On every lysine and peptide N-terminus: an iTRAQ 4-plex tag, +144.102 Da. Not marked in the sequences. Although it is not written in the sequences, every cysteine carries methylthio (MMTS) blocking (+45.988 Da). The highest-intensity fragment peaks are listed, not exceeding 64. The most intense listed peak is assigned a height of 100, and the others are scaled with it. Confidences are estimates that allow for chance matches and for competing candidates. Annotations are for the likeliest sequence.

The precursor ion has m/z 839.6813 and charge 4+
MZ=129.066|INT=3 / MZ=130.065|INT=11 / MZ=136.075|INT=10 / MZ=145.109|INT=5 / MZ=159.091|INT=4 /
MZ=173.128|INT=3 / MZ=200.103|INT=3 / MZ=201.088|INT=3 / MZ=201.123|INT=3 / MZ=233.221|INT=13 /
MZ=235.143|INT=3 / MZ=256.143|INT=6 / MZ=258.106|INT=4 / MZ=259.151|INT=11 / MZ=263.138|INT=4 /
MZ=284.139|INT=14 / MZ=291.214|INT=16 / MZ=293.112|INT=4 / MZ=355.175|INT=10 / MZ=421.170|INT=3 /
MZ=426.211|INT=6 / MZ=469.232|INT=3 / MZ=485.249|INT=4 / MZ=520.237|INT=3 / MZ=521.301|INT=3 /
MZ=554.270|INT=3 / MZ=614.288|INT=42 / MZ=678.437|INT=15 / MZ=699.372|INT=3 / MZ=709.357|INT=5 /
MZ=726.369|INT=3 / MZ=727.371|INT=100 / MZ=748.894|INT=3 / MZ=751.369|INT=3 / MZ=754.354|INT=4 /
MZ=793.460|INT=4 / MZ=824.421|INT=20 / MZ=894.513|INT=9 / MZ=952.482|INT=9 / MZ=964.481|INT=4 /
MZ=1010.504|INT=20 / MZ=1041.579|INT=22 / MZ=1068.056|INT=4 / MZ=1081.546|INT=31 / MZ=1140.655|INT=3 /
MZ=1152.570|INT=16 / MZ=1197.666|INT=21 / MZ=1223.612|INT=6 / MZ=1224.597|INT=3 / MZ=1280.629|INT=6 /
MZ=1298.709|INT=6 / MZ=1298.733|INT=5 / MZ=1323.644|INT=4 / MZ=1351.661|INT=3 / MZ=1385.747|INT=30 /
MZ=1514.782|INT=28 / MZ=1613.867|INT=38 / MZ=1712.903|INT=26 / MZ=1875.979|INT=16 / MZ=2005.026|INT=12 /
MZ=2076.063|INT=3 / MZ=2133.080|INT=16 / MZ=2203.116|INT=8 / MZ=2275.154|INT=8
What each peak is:
y1+ +K: 291.214
y3+ +KD: 678.437
y4+ +D: 793.460
y5+ +T: 894.513
y6+ +F: 1041.579
y6++: 521.301
y7+ +V: 1140.655
y8+ +G: 1197.666
y9+ +T: 1298.709
y10+ +S: 1385.747
y11+ +E: 1514.782
y12+ +V: 1613.867
y13+ +V: 1712.903
y14+ +Y: 1875.979
y15+ +E: 2005.026
y16+ +A: 2076.063
y17+ +G: 2133.080
y19+ +AA: 2275.154
b1+ +N: 259.151
b3+ +PE: 485.249
b4+ +E: 614.288
b5+ +I: 727.371
b6+ +P: 824.421
b7+ +W: 1010.504
b8+ +A: 1081.546
b9+ +A: 1152.570
b10+ +A: 1223.612
b11+ +G: 1280.629
b12+ +A: 1351.661
y11-H2O++: 748.894
b5-H2O+: 709.357
a5+: 699.372
int. AG: 129.066
int. AAG: 200.103
int. AE: 201.088
int. YV-CO: 235.143
int. PW-CO: 256.143
int. GAE: 258.106
int. YV: 263.138
int. PW: 284.139
int. EY: 293.112
int. PWA: 355.175
int. GAEY: 421.170
int. PWAA: 426.211
int. PWAAAG: 554.270
imm Y: 136.075
imm W: 159.091
tag ion: 145.109
Proposed sequence: NPEEIPWAAAGAEYVVESTGVFTDKDK
Confidence in the match: 99%
Chemical formula: C143[13C]9H231N34[15N]3O48
Theoretical neutral mass: 3354.6985 Da
Explained intensity: 89%
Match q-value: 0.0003
Order not fixed by the main ion series: P2-E3, K25-D26

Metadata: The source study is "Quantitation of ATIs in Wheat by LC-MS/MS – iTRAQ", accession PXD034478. Species in the dataset: Triticum aestivum and Triticum turgidum subsp. durum. Sample details: material: wholemeal flour (grain); extract: total extractable protein (50% 1-propanol, Tris-HCl, DTT), tryptic peptides; itraq mix: control cultivar (114, 116) and ATI-silenced line (115, 117). Protease: trypsin. The measurements were made on Q Exactive HF.